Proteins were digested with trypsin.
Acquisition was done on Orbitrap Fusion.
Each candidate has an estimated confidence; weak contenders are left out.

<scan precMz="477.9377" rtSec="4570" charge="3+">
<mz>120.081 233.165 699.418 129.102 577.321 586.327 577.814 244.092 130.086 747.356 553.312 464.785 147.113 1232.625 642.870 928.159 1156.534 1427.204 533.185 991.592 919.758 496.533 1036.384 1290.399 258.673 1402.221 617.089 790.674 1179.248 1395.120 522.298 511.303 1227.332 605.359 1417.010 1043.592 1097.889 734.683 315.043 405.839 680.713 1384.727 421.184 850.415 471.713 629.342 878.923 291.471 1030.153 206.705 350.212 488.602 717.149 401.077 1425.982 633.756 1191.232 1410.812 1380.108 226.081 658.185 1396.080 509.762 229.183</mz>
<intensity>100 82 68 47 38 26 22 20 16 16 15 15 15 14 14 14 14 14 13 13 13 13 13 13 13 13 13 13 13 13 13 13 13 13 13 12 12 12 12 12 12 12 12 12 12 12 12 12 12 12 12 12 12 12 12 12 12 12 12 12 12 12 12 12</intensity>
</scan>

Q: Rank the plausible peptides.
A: FLQDTKPWVAVK, 99%

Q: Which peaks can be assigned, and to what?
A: {"y1": 147.113, "y6": 699.418, "y6++": 350.212, "y8++": 464.785, "y9": 1043.592, "y9++": 522.298, "y10++": 586.327, "y11++": 642.870, "y1-H2O": 129.102, "y1-NH3": 130.086, "y10-H2O++": 577.321, "y10-NH3++": 577.814, "a2": 233.165, "int. KPWV": 511.303, "int. PWVAV": 553.312, "imm F": 120.081}